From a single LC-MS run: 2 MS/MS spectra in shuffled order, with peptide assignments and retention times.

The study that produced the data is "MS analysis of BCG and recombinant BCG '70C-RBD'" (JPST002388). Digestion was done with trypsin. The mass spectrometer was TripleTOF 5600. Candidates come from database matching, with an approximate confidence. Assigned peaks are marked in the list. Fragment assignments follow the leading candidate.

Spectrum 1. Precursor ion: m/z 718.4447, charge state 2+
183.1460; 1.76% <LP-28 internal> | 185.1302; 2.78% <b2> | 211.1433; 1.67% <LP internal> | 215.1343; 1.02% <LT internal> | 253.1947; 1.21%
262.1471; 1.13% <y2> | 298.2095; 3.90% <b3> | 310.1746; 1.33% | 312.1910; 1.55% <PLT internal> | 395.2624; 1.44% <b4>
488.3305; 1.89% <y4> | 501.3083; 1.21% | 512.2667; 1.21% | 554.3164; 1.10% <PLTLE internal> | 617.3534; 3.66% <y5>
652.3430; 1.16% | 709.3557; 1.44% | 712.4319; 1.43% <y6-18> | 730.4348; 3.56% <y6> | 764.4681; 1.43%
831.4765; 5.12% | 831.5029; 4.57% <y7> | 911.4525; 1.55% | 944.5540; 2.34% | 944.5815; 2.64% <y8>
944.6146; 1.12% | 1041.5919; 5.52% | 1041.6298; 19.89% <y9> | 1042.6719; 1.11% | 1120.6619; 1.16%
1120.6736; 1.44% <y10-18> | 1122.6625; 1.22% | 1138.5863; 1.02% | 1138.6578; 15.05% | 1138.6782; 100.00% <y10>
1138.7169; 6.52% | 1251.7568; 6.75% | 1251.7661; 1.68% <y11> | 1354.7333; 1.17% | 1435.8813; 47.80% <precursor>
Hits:
* LALPPLTLEILSR - secure, 99%
Eluted at 26.5 min

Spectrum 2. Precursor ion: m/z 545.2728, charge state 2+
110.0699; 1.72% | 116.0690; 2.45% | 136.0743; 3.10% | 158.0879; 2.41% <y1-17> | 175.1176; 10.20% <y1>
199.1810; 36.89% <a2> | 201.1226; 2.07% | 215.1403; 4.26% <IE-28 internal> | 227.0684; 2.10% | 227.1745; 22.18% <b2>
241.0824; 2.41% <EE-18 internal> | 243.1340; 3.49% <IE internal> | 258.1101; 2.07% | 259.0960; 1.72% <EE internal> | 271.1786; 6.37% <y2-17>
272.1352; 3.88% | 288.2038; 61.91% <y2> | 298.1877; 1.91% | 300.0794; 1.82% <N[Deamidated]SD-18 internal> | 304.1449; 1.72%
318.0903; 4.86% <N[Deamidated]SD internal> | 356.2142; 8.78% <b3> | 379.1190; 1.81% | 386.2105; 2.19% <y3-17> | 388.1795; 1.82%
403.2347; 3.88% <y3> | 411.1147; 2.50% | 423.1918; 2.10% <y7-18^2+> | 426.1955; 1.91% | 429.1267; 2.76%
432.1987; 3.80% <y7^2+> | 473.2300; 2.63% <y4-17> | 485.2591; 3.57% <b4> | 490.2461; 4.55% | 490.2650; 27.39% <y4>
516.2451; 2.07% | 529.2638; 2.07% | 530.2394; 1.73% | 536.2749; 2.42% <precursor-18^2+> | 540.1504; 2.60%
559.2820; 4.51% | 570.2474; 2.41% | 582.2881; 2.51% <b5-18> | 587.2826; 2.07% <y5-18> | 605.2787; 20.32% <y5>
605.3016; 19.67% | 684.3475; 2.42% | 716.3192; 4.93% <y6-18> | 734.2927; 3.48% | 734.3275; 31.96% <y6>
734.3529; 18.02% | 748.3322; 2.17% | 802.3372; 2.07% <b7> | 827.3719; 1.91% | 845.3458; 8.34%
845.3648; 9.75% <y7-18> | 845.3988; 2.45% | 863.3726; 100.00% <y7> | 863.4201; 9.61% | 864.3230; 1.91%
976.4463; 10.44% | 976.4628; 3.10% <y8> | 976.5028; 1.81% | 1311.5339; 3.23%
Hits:
* LIEEN[Deamidated]SDLR - secure, 99%
Eluted at 15.1 min